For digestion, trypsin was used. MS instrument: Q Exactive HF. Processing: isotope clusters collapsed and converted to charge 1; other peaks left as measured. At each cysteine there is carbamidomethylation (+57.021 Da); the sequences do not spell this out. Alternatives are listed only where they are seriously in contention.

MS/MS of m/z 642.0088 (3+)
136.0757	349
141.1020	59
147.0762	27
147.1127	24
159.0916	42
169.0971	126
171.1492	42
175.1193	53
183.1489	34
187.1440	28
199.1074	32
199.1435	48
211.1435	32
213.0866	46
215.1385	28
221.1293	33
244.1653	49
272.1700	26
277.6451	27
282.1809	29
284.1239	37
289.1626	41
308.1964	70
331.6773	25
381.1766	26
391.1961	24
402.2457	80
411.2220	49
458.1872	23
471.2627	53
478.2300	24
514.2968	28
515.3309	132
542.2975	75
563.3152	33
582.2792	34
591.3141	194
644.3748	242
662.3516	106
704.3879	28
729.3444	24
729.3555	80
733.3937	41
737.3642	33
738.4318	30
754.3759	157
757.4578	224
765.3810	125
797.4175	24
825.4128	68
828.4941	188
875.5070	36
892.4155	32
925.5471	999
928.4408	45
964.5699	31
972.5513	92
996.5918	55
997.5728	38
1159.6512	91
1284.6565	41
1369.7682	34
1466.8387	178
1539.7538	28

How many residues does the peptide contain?
The peptide has 18 residues.

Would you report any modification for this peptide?
No, nothing to report.

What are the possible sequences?
- SSPDAPPIYAPAIEILNR	99%

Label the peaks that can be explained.
m/z 925.55: y8+
m/z 136.08: imm. Y
m/z 644.37: y5+
m/z 757.46: y6+
m/z 591.31: internal PDAPPI
m/z 828.49: y7+
m/z 1466.84: y13+
m/z 515.33: y4+
m/z 169.10: internal AP
m/z 765.38: b8+
m/z 1159.65: y10+
m/z 402.25: y3+
m/z 542.30: internal PPIYA
m/z 308.20: internal PPI
m/z 141.10: internal AP-CO
m/z 996.59: y9+
m/z 471.26: internal PPIY
m/z 175.12: y1+
m/z 411.22: internal PAIE
m/z 213.09: internal PD
m/z 928.44: b9+
m/z 289.16: y2+
m/z 284.12: internal PDA
m/z 183.15: internal PI-CO
m/z 211.14: internal PI
m/z 282.18: internal PAI
m/z 147.08: a2+
m/z 381.18: internal PDAP
m/z 478.23: internal PDAPP
m/z 458.19: b5+

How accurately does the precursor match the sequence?
Calc. m/z 642.0107, error -2.9 ppm.

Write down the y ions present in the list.
y1, y2, y3, y4, y5, y6, y7, y8, y9, y10 and y13.

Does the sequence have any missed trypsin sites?
None were missed.

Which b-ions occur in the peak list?
b5, b8 and b9.